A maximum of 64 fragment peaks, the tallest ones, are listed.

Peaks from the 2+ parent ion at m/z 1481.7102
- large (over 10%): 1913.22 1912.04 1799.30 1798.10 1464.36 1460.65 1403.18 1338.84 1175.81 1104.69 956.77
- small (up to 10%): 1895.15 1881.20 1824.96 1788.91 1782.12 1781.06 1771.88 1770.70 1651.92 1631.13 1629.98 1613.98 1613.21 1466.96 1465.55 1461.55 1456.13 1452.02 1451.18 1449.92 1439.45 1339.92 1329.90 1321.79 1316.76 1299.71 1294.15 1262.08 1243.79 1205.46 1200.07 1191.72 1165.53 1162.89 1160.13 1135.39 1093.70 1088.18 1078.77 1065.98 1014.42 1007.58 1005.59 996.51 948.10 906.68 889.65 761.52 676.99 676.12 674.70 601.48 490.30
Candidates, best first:
#1 [Carbamyl]-DFATSELEDNPAYQYAVVRNVLYNK (80%)
#2 anything else (20%)
Measured neutral mass: 2961.406 Da
Assignments: 889.65 -> y7-NH3, 906.68 -> y7, 956.77 -> y16++, 1005.59 -> y8, 1078.77 -> y18++, 1104.69 -> y9, 1135.39 -> y19++, 1165.53 -> b10, 1175.81 -> y10, 1316.76 -> b12-NH3, 1321.79 -> y11-NH3, 1338.84 -> y11, 1339.92 -> y11 isotope, 1403.18 -> y24++, 1449.92 -> y12-NH3, 1466.96 -> y12, 1629.98 -> y13, 1631.13 -> y13 isotope, 1770.70 -> b15-NH3, 1771.88 -> b15-NH3 isotope, 1781.06 -> y15-NH3, 1782.12 -> y15-NH3 isotope, 1798.10 -> y15, 1895.15 -> y16-NH3, 1912.04 -> y16, 1913.22 -> y16 isotope

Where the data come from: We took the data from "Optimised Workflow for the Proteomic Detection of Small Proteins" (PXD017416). The sample originates from Bacillus subtilis subsp. subtilis str. 168. The sample: strain: 168 trp+; material: cells; extract: Lys-C digest; method: LTQ Orbitrap Elite, CID. Peptide fragmentation: CID. MS2 resolution: low (0.5 m/z tolerance).